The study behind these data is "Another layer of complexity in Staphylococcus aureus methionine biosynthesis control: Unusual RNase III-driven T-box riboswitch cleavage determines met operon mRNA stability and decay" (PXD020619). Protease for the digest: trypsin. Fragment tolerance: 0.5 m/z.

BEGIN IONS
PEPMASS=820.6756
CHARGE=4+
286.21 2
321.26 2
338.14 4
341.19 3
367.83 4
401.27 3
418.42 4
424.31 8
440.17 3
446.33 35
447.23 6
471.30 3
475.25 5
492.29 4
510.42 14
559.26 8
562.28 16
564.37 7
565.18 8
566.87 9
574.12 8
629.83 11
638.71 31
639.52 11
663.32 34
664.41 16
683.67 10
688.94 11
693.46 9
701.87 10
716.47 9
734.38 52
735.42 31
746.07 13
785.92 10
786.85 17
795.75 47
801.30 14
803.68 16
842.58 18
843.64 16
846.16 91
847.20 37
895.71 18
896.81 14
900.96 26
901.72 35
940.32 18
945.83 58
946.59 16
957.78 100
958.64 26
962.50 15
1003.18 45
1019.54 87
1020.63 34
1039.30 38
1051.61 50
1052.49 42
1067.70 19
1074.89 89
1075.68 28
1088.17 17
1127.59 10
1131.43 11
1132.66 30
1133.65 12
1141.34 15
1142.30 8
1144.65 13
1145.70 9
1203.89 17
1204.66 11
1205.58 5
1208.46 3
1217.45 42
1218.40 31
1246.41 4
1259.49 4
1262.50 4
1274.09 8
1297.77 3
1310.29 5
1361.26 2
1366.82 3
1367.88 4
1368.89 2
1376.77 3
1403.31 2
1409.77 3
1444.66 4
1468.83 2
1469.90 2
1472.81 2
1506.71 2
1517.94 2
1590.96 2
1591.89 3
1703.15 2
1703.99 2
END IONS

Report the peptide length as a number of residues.
29 residues.

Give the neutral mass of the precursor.
Applying (m/z − 1.00728) × 4 yields 3278.673 Da.

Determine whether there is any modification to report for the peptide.
None.

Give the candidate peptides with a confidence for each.
KGFIPVNDKFETNVPNIYAIGDIATSHYR, confident

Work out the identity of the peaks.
[(338.14, "y2"), (475.25, "y3"), (562.28, "y4"), (663.32, "y5"), (734.38, "y6"), (367.83, "y6²⁺"), (424.31, "y7²⁺"), (962.50, "y8"), (1019.54, "y9"), (510.42, "y9²⁺"), (1132.66, "y10"), (566.87, "y10²⁺"), (1366.82, "y12"), (846.16, "y15²⁺"), (895.71, "y16²⁺"), (1003.18, "y18²⁺"), (1067.70, "y19²⁺"), (1141.34, "y20²⁺"), (945.83, "y25³⁺"), (1051.61, "y28³⁺"), (446.33, "b4"), (1376.77, "b12"), (688.94, "b12²⁺"), (746.07, "b13²⁺"), (795.75, "b14²⁺"), (900.96, "b16²⁺"), (957.78, "b17²⁺"), (1039.30, "b18²⁺"), (693.46, "b18³⁺"), (1074.89, "b19²⁺"), (1131.43, "b20²⁺"), (1217.45, "b22²⁺"), (1403.31, "b26²⁺"), (321.26, "y2-NH3"), (1472.81, "b13-H2O"), (638.71, "b17³⁺ or b11²⁺"), (447.23, "b4 M+1"), (664.41, "y5 M+1"), (735.42, "y6 M+1"), (1020.63, "y9 M+1"), (1133.65, "y10 M+1")]

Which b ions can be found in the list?
b4, b12, b13, b14, b16, b17, b18, b19, b20, b22 and b26.

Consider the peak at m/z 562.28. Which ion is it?
The ion y4 accounts for m/z 562.28: the last 4 residues (SHYR), charge 1+.

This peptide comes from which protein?
Coenzyme A disulfide reductase (cdr, A6QFI1), residues 256 to 284.

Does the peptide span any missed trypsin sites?
missed=2; after K1 and K9.